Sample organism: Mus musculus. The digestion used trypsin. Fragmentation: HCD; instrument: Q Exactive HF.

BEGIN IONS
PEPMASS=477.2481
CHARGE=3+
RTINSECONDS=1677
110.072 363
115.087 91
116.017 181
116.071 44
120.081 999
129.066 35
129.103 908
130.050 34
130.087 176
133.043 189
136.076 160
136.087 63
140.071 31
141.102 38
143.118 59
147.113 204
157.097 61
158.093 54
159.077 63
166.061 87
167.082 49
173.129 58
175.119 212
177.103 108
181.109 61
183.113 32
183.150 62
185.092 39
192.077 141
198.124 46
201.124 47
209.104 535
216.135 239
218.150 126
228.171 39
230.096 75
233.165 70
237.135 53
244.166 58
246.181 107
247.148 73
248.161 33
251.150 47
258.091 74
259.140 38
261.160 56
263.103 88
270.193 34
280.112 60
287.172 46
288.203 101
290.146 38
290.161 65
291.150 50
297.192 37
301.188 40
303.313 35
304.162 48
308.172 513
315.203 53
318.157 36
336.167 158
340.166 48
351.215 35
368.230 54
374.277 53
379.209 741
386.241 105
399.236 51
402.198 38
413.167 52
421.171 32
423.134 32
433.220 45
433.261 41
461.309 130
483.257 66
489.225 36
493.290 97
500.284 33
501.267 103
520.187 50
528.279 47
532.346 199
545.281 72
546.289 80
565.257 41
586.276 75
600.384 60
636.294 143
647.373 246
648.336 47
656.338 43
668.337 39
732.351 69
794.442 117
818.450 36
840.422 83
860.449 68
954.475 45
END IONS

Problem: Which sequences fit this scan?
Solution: AHVAPC(cam)FDASKVK
Assignment confidence: 99%

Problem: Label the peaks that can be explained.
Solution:
110.072 imm. H
120.081 imm. F
129.103 y1-H2O
130.087 y1-NH3
133.043 imm. C(cam)
147.113 y1
159.077 int(AS)
181.109 a2
198.124 int(SK-H2O)
209.104 b2
216.135 int(SK)
228.171 y2-H2O
230.096 int(PC(cam)-CO)
237.135 int(HV)
246.181 y2
258.091 int(PC(cam))
263.103 int(FD)
287.172 int(ASK)
290.161 b3-H2O
297.192 int(SKV-H2O)
308.172 b3
315.203 int(SKV)
351.215 a4
374.277 y3
379.209 b4
386.241 int(ASKV)
402.198 int(DASK)
421.171 int(FDAS)
423.134 int(C(cam)FD)
461.309 y4
520.187 int(PC(cam)FD)
532.346 y5
636.294 b6
647.373 y6
794.442 y7
954.475 y8

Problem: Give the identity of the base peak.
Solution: It is imm. F at m/z 120.081: the immonium ion of phenylalanine.

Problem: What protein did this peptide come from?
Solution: Filamin-A (Flna, Q8BTM8), residues 1152 to 1164.